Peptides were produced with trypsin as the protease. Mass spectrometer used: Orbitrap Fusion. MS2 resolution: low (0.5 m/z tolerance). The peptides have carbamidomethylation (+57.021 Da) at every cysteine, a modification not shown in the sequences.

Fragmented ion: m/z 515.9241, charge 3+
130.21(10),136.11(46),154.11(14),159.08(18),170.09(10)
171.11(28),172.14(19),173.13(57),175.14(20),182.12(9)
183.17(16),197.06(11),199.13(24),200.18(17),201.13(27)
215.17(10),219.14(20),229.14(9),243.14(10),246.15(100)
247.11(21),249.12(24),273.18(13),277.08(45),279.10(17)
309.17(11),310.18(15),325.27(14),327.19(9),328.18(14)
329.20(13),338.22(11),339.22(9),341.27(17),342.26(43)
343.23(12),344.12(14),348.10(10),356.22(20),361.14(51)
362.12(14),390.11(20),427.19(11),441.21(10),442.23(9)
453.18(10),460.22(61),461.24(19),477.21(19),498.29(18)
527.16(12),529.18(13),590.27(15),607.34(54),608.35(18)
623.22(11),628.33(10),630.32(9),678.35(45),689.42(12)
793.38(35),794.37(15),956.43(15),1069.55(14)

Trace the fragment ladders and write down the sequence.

The precursor is at m/z 515.9241, its charge is 3+, and its neutral mass is 1544.750 Da.

In the y series, reading runs from the C-terminus and begins at water plus a proton (19.018):
y1 175.14: +156.12 = R
y2 246.15: +71.01 = A
y3 361.14: +114.99 = D
y4 460.22: +99.08 = V
y5 607.34: +147.12 = F
y6 678.35: +71.01 = A
y7 793.38: +115.03 = D
y8 956.43: +163.05 = Y
y9 1069.55: +113.12 = L/I
Final y -> MH+: 476.21 = a gap of unknown composition

b series, read from the N-terminus, beginning at a proton (1.007):
b2 201.13: +200.12 = perhaps A + E, or L/I + S, or T + V (order unknown)
b3 348.10: +146.97 = F
b4 477.21: +129.11 = E
b5 590.27: +113.06 = L/I

Sequence with mass gaps: <gap 200.12>FELYDAFVDAR. I and L are not distinguished.

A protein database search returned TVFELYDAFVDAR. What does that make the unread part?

200.12 Da is TV, whose residues add up to 200.116.
Total: 1544.751 Da calculated, 1544.750 Da from the precursor.

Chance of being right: 0.99
Marked peaks: [(136.11, "immonium Y"), (173.13, "a2"), (175.14, "y1"), (201.13, "b2"), (229.14, "y2-NH3"), (246.15, "y2"), (344.12, "y3-NH3"), (348.10, "b3"), (361.14, "y3"), (362.12, "y3 M+1"), (460.22, "y4"), (461.24, "y4 M+1"), (477.21, "b4"), (590.27, "b5"), (607.34, "y5"), (608.35, "y5 M+1"), (678.35, "y6"), (793.38, "y7"), (794.37, "y7 M+1"), (956.43, "y8"), (1069.55, "y9")]